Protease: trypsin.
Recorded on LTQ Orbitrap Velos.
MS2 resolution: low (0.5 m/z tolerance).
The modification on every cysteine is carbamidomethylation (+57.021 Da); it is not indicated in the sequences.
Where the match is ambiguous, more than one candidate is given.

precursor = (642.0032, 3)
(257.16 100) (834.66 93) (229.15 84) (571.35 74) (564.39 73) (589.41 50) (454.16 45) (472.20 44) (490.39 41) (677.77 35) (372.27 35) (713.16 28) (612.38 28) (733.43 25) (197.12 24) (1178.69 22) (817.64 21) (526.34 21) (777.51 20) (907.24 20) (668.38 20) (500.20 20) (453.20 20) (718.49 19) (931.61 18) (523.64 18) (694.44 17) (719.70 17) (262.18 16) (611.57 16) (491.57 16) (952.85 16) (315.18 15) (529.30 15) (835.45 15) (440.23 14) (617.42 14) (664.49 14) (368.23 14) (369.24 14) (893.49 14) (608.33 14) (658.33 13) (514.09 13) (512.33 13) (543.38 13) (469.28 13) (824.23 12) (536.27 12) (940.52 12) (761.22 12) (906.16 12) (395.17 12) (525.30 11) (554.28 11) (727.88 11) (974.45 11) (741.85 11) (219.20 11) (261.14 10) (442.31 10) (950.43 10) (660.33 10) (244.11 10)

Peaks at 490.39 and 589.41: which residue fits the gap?
The gap amounts to 99.02; the matching residue is valine (V) at residue mass 99.07.

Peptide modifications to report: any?
Affirmative: methylation on E2.

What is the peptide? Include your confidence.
{"LE[Methyl]DQAPSTHNVEVPFVK": "very likely, 90%"}

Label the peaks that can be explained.
229.15: a2+; 257.16: b2+; 372.27: b3+; 490.39: y4+; 491.57: y4+ 13C; 543.38: a5+; 554.28: b10++ or b5-NH3+; 571.35: b5+; 589.41: y5+; 668.38: b6+ or b12++; 677.77: y12++; 713.16: y13++; 718.49: y6+; 817.64: y7+; 834.66: y15++; 906.16: y16++; 931.61: y8+

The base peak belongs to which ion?
That peak, m/z 257.16, is b2+: the first 2 residues (LE), charge 1+.

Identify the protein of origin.
Eukaryotic translation initiation factor 5A (A4GVE9), residues 72 to 88.

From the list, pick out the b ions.
b2, b3 and b5.

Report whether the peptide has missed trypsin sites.
No missed cleavages.